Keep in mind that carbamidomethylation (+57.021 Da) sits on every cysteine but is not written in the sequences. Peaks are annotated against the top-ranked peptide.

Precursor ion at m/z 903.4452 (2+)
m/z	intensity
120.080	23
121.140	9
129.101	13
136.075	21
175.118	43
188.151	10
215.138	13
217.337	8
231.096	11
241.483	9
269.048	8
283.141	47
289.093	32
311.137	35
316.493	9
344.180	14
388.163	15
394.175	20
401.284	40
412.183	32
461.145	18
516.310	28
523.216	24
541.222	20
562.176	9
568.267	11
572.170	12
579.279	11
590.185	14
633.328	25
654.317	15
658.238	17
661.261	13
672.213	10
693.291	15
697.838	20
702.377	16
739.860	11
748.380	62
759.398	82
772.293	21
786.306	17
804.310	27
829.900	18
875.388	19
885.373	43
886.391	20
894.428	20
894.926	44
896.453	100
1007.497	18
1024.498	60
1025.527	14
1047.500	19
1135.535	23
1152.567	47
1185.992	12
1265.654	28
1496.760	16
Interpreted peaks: 120.080: Imm-F | 136.075: Imm-Y | 175.118: y_1 | 231.096: int TE | 283.141: a_2 | 311.137: b_2 | 344.180: int TEL | 394.175: b_3-H2O | 401.284: y_3 | 412.183: b_3 | 516.310: y_4 | 523.216: b_4-H2O | 541.222: b_4 | 568.267: y_10-NH3^2+ | 579.279: b_10-H2O^2+ | 633.328: y_11^2+ | 654.317: b_5 | 697.838: y_12^2+ | 702.377: y_6 | 739.860: y_13-NH3^2+ | 748.380: y_13^2+ | 759.398: y_7 | 829.900: y_14^2+ | 894.428: prec-H2O^2+ | 894.926: prec-NH3^2+ | 896.453: y_8 | 1007.497: y_9-NH3 | 1024.498: y_9 | 1047.500: b_8 | 1135.535: y_10-NH3 | 1152.567: y_10 | 1265.654: y_11
Proposed sequence: FYTELQQHGADDLLR (prob. 99%)
Modifications: none
Monoisotopic mass: 1804.8744 Da
Explained intensity: 70%
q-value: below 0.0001
Observed mass: 1804.876 Da

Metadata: Sample species: Caenorhabditis elegans. Conditions of this sample: material: embryos; treatment: heat stress (26 °C); extract: GFP-Trap immunoprecipitation. Proteolytic enzyme: trypsin. Setup: Orbitrap Exploris 480, HCD.